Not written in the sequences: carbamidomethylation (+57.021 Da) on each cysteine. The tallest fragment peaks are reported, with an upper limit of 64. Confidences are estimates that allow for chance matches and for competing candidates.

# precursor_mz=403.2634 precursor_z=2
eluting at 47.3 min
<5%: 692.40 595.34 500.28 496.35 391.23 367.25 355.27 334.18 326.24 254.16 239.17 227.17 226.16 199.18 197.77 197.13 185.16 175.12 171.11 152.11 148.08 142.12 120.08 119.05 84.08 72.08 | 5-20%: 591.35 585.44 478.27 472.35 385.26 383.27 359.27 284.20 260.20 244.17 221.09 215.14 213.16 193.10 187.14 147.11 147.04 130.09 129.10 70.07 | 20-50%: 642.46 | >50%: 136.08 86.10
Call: YGILVIK [99%]
Formula: C40H68N8O9
Error: +1.6 ppm
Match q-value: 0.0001
Source protein: T-complex protein 1 subunit theta (SMACR_01988, A0A8S8ZQT0)
Organism: Sordaria macrospora
Stretches of unproven order: none
What each peak is: 72.08 [imm(V)]; 84.08 [imm(K-NH3)]; 86.10 [imm(L/I)]; 129.10 [y1-H2O]; 130.09 [y1-NH3]; 136.08 [imm(Y)]; 147.11 [y1]; 171.11 [internal GI]; 185.16 [internal LV-CO]; 193.10 [a2]; 199.18 [internal IL-CO]; 213.16 [internal LV]; 221.09 [b2]; 227.17 [internal IL]; 260.20 [y2]; 284.20 [internal GIL]; 326.24 [internal ILV]; 334.18 [b3]; 359.27 [y3]; 383.27 [internal GILV]; 472.35 [y4]; 585.44 [y5]; 642.46 [y6]
Likely interfering peptide: RPLPMLDPLR/3 at m/z 403.24, with 175.12 [y1]; 254.16 [b2]; 367.25 [b3]; 385.26 [y3]; 500.28 [y4]; 595.34 [b5]

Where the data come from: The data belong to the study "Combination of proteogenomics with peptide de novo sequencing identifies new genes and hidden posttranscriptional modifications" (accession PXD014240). Sample source (organism): Sordaria macrospora. Conditions of this sample: strain: R19027 (wild type); genotype: wild type; genome: PRJNA391581; material: mycelium; time: 7 days; medium: BMM liquid medium; method: trypsin digestion, pH 8. The protein sample was treated with trypsin for digestion.